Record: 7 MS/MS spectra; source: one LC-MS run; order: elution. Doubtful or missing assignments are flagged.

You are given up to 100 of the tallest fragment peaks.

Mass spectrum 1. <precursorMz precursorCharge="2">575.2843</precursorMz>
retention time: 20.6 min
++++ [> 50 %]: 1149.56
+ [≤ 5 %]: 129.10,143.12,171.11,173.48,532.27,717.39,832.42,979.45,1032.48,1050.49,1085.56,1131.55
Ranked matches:
1. GLM[Oxidation]DGKGGGKDV, probability 0.90
Mods: oxidation on M3 | Mass error: +3.9 ppm | Intensity explained: 90% | Taxon: Homo sapiens | Observed mass: 1148.554 Da
Fragment annotation:
143.12	a2
171.11	b2
532.27	y6
717.39	y8
832.42	y9
979.45	y10
1032.48	b11
1149.56	precursor

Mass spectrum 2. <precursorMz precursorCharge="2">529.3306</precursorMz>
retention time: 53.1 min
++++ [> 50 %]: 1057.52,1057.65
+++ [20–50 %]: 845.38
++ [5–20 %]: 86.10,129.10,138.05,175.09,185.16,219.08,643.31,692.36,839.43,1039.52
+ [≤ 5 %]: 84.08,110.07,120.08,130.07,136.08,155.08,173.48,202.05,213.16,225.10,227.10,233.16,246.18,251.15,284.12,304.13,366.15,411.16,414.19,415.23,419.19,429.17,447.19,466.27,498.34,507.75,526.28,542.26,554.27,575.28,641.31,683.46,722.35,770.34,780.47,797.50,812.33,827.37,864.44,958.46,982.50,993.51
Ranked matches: none found
Observed mass: 1056.647 Da
Several fragments fit a peptide of similar m/z: AM[Oxidation]FPEGYKV [z=2] - b2 219.08, y2 246.18, b3 366.15, y4 466.27, y6 692.36, b7 812.33, y7 839.43

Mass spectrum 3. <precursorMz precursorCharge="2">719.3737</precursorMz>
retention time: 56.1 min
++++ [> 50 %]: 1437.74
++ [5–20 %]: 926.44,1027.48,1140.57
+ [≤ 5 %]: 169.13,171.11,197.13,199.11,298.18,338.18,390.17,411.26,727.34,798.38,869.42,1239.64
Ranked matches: none found
Observed mass: 1436.733 Da

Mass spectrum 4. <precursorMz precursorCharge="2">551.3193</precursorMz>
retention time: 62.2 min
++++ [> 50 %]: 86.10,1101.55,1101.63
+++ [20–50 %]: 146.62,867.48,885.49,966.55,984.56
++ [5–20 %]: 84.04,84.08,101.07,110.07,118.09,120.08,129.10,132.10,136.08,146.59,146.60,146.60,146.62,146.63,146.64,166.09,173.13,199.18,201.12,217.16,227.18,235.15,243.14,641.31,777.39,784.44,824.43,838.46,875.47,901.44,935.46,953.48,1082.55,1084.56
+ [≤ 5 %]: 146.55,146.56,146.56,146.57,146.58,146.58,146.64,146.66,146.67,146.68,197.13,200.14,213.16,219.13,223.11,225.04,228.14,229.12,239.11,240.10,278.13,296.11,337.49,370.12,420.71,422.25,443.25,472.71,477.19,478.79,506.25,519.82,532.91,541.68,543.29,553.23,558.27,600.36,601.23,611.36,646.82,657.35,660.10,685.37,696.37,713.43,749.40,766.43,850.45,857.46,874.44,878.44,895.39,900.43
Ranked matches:
1. LLYGHTVTVV, probability 0.90
Mods: none | Mass error: +1.0 ppm | Intensity explained: 42% | Taxon: Homo sapiens | Observed mass: 1100.624 Da
Fragment annotation:
86.10	Imm-L/I
110.07	Imm-H
118.09	y1
136.08	Imm-Y
199.18	a2
217.16	y2
227.18	b2
443.25	b8^2
685.37	b6
766.43	b7-H2O
784.44	b7
857.46	y8-H2O
867.48	b8-H2O
875.47	y8
885.49	b8
966.55	b9-H2O
984.56	b9
1101.63	precursor

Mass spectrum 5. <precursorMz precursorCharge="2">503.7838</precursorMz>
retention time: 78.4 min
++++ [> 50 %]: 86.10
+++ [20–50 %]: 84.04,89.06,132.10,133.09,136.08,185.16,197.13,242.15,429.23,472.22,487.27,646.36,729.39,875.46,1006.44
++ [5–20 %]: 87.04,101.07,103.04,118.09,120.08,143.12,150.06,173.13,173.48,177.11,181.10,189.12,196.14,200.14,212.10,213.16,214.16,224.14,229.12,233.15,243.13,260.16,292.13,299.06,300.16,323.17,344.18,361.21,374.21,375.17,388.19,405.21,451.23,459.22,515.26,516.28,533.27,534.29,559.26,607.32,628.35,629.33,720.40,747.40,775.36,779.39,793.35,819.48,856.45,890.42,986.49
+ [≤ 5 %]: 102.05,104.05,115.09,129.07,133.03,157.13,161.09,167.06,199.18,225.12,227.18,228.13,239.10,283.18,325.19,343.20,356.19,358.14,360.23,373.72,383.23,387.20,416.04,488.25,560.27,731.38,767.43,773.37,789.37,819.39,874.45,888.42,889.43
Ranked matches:
1. QLYQITQI, probability 0.98
Mods: none | Mass error: +3.5 ppm | Intensity explained: 39% | Taxon: Homo sapiens | Observed mass: 1005.553 Da
Fragment annotation:
84.04	Imm-Q-NH3
86.10	Imm-L/I
101.07	a1
132.10	y1
136.08	Imm-Y
214.16	a2
224.14	b2-H2O
225.12	b2-NH3
242.15	b2
243.13	y2-NH3
260.16	y2
343.20	y3-H2O
344.18	y3-NH3
361.21	y3
387.20	b3-H2O
388.19	b3-NH3
405.21	b3
515.26	b4-H2O
533.27	b4
628.35	b5-H2O
629.33	b5-NH3
646.36	b5
729.39	b6-H2O
747.40	b6
875.46	b7
Apparently also in the isolation window: VLFSSPPQM [z=2] - y1 150.06, b2 213.16, b3 360.23, y3 375.17, y4 472.22, b5 534.29, y5 559.26, y7 793.35, b8 856.45

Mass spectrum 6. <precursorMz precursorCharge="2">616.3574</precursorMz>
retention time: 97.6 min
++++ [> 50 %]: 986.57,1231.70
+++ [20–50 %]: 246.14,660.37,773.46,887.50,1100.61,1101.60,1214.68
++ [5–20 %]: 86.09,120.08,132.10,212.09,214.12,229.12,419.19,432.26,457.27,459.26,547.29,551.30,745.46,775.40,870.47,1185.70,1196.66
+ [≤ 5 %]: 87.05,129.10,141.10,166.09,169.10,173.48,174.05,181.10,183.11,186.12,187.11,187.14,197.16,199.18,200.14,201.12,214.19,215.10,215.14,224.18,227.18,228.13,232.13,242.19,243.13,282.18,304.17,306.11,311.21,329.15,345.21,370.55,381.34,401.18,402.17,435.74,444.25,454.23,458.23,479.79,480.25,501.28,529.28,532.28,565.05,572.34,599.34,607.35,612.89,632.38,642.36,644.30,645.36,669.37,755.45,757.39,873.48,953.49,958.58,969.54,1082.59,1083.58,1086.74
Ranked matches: unidentified
Observed mass: 1230.700 Da

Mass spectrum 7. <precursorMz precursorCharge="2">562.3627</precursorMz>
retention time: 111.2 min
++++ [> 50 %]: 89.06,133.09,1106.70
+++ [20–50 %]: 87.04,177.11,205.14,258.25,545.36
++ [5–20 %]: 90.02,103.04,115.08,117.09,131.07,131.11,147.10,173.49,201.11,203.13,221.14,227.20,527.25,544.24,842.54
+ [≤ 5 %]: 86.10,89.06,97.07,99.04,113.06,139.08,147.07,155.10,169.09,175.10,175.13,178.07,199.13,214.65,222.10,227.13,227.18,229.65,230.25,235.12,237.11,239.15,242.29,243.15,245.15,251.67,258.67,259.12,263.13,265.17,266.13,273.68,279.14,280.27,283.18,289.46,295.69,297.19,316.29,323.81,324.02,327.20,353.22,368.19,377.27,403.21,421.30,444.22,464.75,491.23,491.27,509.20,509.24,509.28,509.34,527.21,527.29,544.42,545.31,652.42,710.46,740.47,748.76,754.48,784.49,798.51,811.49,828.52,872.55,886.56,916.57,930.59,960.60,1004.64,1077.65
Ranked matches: unknown
Observed mass: 1122.711 Da

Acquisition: Organism(s): Homo sapiens. Conditions of this sample: run type: fraction series; strain: SK-N-MC expressing HLA-A*02:01; material: cells; health: Ewing sarcoma; treatment: untreated; extract: HLA class I peptides (bb7.2 immunoprecipitation); fraction: 2. These peptides were analyzed without prior protease digestion. Spectrometer: Orbitrap Fusion.